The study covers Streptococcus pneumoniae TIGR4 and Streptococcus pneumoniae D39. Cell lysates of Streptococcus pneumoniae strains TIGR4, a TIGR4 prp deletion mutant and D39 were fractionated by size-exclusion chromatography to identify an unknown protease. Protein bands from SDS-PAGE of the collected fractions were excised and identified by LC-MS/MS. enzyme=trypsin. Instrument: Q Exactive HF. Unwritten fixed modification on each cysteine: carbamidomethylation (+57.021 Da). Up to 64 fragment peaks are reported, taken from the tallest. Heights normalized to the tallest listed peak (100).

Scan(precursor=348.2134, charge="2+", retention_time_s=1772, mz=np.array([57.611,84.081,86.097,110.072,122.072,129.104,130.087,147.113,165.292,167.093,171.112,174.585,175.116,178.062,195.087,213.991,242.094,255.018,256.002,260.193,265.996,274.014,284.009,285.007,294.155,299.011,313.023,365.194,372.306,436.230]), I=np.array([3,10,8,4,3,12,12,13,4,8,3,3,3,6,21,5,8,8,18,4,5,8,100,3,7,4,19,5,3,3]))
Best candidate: GHVAALK (0.99)
Modified residues: none
Formula: C31H54N10O8
Explained intensity: 34%
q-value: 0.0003
Order taken from the database: G1-H2
Peaks accounted for: 147.113: y1 | 260.193: y2 | 195.087: b2 | 294.155: b3 | 365.194: b4 | 436.230: b5 | 129.104: y1-H2O | 130.087: y1-NH3 | 167.093: a2 | 84.081: imm K-NH3 | 86.097: imm L/I | 110.072: imm H